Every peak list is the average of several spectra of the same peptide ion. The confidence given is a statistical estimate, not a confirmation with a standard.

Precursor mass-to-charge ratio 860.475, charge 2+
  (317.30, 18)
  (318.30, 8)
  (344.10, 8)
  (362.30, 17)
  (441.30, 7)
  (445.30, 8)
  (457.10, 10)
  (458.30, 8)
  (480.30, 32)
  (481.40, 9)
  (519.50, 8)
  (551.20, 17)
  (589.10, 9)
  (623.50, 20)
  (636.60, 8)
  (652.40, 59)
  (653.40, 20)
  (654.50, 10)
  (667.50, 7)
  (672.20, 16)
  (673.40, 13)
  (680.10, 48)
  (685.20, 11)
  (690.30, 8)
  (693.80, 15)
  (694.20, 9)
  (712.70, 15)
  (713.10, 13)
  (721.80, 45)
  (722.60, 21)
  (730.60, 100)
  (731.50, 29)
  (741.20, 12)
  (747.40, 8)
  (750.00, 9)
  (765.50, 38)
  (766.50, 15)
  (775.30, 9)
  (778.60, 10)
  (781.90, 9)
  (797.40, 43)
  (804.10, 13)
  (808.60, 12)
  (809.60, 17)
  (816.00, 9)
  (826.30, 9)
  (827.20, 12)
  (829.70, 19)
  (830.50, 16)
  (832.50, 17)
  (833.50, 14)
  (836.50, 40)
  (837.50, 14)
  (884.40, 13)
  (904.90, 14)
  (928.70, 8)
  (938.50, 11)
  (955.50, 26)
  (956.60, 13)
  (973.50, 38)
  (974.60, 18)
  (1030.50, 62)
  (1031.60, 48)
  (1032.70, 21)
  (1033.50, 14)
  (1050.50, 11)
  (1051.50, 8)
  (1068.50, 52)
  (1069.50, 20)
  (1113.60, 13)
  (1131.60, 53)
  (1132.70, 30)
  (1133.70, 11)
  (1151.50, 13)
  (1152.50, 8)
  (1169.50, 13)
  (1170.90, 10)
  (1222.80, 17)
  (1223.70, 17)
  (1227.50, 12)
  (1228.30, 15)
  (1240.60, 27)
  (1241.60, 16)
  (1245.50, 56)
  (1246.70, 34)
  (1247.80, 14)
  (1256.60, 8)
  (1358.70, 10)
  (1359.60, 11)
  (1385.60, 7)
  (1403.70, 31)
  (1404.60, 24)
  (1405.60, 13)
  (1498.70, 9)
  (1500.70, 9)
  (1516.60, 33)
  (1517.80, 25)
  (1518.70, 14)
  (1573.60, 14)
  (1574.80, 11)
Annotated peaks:
y3: 317.30
y4: 480.30
y5: 551.20
y6: 652.40
y7: 765.50
y8: 836.50
y9: 973.50
y10: 1030.50
y11: 1131.60
y12: 1245.50
y12^2: 623.50
y13: 1358.70
y13^2: 680.10
y14^2: 730.60
y15^2: 804.10
b3: 362.30
b6: 690.30
b8: 884.40
b9: 955.50
b10: 1068.50
b12: 1240.60
b13: 1403.70
y11-H2O: 1113.60
b3-H2O: 344.10
b9-NH3: 938.50
b10-H2O: 1050.50
b11-H2O: 1151.50
b13-H2O: 1385.60
b14-H2O: 1498.70
y4 iso1: 481.40
y6 iso1: 653.40
y7 iso1: 766.50
y8 iso1: 837.50
b9 iso1: 956.60
y9 iso1: 974.60
y10 iso1: 1031.60
b10 iso1: 1069.50
y11 iso1: 1132.70
b11-H2O iso1: 1152.50
b12 iso1: 1241.60
y12 iso1: 1246.70
y13 iso1: 1359.60
b13 iso1: 1404.60
Suggested sequence: LFTLNTGHAITAYLGK
Probability correct: 0.99
Not ruled out: -
Calculated monoisotopic mass: 1718.9356 Da
Backbone bonds with an ion: 13 of 15
Protein: Mannitol-1-phosphate 5-dehydrogenase (mtlD, P09424)
Species: Escherichia coli
Order not fixed by the main ion series: L14-K16

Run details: This sample is of Escherichia coli origin. For these spectra the fragmentation method was CID. The fragment scans are low resolution (about ±0.5 m/z).